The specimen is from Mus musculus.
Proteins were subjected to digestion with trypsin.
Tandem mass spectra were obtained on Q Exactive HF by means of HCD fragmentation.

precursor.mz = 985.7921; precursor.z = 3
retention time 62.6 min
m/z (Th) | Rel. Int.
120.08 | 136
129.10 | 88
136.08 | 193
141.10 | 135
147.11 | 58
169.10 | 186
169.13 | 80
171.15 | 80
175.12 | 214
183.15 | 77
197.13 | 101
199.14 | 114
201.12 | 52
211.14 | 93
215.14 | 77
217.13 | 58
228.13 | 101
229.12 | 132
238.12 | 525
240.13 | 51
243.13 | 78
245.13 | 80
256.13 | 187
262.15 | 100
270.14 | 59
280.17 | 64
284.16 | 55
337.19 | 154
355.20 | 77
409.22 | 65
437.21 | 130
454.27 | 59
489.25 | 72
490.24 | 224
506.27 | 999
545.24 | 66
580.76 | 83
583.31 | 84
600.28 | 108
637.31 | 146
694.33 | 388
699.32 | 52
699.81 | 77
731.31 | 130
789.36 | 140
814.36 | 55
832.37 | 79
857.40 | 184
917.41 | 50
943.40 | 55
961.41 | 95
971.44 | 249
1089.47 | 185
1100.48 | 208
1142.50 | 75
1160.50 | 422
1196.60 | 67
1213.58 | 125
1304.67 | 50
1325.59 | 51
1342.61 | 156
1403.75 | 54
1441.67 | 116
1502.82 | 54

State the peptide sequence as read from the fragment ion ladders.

The precursor at m/z 985.7921, charge 3+, has a neutral mass of 2954.354 Da.

We read the y series from the C-terminus, starting from water plus a proton (19.018):
y1 175.12: +156.10 = R
y2 262.15: +87.03 = S
y3 409.22: +147.07 = F
y4 506.27: +97.05 = P
y5 637.31: +131.04 = M
y6 694.33: +57.02 = G
y7 857.40: +163.07 = Y
y8 971.44: +114.04 = N
y9 1100.48: +129.04 = E
y10 1213.58: +113.10 = L/I
y11 1342.61: +129.03 = E
y12 1441.67: +99.06 = V
Final y -> MH+: 1513.69 = an unresolved gap

b-ion ladder, read starting at the N-terminus, from a single proton (1.007):
b? 437.21: +436.20 = an unresolved gap
b? 600.28: +163.07 = Y
b? 731.31: +131.03 = M
b? 832.37: +101.06 = T
b? 961.41: +129.04 = E
b? 1089.47: +128.06 = Q
b? 1160.50: +71.03 = A

Across the two ladders, b 1160.50 to the complement of y 1441.67: 354.20 = an unresolved gap

Sequence with mass gaps: [436.20 Da]YMTEQA[354.20 Da]VELENYGMPFSR. L stands for leucine or isoleucine, which have the same mass.

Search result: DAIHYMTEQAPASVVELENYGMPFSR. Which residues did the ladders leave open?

436.20 = DAIH (calculated 436.207)
354.20 = PASV (calculated 354.190)
Whole peptide: calculated 2954.358 Da, measured 2954.354.

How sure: 99%
Interpreted peaks: {"120.08": "imm. F", "136.08": "imm. Y", "141.10": "AP-CO internal", "169.10": "AP internal", "171.15": "VV-CO internal", "175.12": "y1", "199.14": "VV internal", "201.12": "VE-CO internal", "215.14": "EL-CO internal", "229.12": "VE internal", "238.12": "PAS-H2O internal", "240.13": "APA internal", "243.13": "EL internal", "245.13": "y2-NH3", "256.13": "PAS internal", "262.15": "y2", "355.20": "PASV internal", "409.22": "y3", "437.21": "b4", "454.27": "PASVV internal", "489.25": "y4-NH3", "506.27": "y4", "545.24": "b9++", "580.76": "b10++", "583.31": "PASVVE internal", "600.28": "b5", "637.31": "y5", "694.33": "y6", "699.32": "b13-H2O++", "699.81": "b13-NH3++", "731.31": "b6", "814.36": "b7-H2O", "832.37": "b7", "857.40": "y7", "943.40": "b8-H2O", "961.41": "b8", "971.44": "y8", "1089.47": "b9", "1100.48": "y9", "1142.50": "b10-H2O", "1160.50": "b10", "1213.58": "y10", "1325.59": "y11-NH3", "1342.61": "y11", "1441.67": "y12"}